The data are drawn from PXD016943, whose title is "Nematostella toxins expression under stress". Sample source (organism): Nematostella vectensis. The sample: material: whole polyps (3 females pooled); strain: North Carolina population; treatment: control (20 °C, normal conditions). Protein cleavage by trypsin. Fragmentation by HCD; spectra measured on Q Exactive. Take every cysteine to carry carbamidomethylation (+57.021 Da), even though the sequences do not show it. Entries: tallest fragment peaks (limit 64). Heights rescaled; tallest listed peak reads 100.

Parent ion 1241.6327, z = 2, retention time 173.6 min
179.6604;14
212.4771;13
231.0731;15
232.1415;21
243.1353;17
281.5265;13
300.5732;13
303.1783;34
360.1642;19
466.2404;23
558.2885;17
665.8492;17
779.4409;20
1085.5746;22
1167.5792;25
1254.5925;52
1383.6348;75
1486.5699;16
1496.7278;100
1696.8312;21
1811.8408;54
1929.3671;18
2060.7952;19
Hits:
1. ALLEMLDSLIESGTDDSLLYAGR (confidence 0.99)
Modifications: none | Molecular formula: C107H176N26O39S | Calculated mass: 2481.2309 Da | Precursor mass error: +8.0 ppm | Bonds covered: 11 of 22 | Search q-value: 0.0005 | Protein match: Polyadenylate-binding protein-interacting protein 1 (NEMVEDRAFT_v1g241323, A7RXB2) | Protein positions: 239-261 | Precursor neutral mass: 2481.251 Da | Order not fixed by the main ion series: A1-M5, S8-L9, G13-D16, S17-L19, G22-R23
Peak annotations: 232.1415 y2 | 243.1353 internal-LE | 303.1783 y3 | 466.2404 y4 | 558.2885 b5 | 779.4409 y7 | 1167.5792 y11 | 1254.5925 y12 | 1383.6348 y13 | 1496.7278 y14 | 1696.8312 y16 | 1811.8408 y17